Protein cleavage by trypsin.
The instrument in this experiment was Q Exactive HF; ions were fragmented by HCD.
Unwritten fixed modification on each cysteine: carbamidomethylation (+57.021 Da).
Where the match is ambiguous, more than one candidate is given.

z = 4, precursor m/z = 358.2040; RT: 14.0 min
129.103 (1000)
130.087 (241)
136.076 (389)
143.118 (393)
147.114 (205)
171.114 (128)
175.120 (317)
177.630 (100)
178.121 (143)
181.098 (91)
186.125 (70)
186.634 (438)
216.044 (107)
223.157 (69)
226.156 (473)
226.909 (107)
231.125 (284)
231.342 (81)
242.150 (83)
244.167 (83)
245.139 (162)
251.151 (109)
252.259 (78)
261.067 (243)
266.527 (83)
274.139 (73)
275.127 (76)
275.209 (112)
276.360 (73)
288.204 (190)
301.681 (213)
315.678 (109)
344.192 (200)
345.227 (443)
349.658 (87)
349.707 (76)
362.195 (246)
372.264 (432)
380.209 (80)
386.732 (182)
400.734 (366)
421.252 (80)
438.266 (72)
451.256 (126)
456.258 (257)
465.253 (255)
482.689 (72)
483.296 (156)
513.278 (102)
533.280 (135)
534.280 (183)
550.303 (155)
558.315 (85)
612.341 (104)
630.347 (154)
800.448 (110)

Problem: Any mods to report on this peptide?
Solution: No reportable modification.

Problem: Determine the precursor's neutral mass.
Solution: Using (m/z − 1.00728) × 4, the mass is 1428.787 Da.

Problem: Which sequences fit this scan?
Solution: GGKHHLGLEEPKK (prob. 99%)

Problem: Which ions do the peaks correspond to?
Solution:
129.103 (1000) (y1-H2O)
130.087 (241) (y1-NH3)
136.076 (389) (none)
143.118 (393) (none)
147.114 (205) (y1)
171.114 (128) (none)
175.120 (317) (none)
177.630 (100) (none)
178.121 (143) (y3-NH3^2)
181.098 (91) (none)
186.125 (70) (none)
186.634 (438) (y3^2)
216.044 (107) (none)
223.157 (69) (none)
226.156 (473) (none)
226.909 (107) (none)
231.125 (284) (none)
231.342 (81) (none)
242.150 (83) (y4-H2O^2)
244.167 (83) (none)
245.139 (162) (none)
251.151 (109) (y4^2)
252.259 (78) (none)
261.067 (243) (none)
266.527 (83) (none)
274.139 (73) (none)
275.127 (76) (none)
275.209 (112) (y2)
276.360 (73) (none)
288.204 (190) (none)
301.681 (213) (none)
315.678 (109) (b6^2)
344.192 (200) (b7^2)
345.227 (443) (none)
349.658 (87) (none)
349.707 (76) (none)
362.195 (246) (b4-H2O)
372.264 (432) (y3)
380.209 (80) (b4)
386.732 (182) (none)
400.734 (366) (b8^2)
421.252 (80) (none)
438.266 (72) (none)
451.256 (126) (none)
456.258 (257) (none)
465.253 (255) (b9^2)
482.689 (72) (none)
483.296 (156) (y4-H2O)
513.278 (102) (none)
533.280 (135) (none)
534.280 (183) (none)
550.303 (155) (none)
558.315 (85) (none)
612.341 (104) (b6-H2O)
630.347 (154) (b6)
800.448 (110) (b8)

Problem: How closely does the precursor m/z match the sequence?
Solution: The calculated m/z equals 358.2032; accordingly, the error equals +2.2 ppm.

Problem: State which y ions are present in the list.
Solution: y1, y2, y3 and y4.

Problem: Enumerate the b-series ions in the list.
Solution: b4, b6, b7, b8 and b9.

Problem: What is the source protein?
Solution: Insulin-like growth factor-binding protein 2 (IGFBP2, P18065), residues 205 to 217.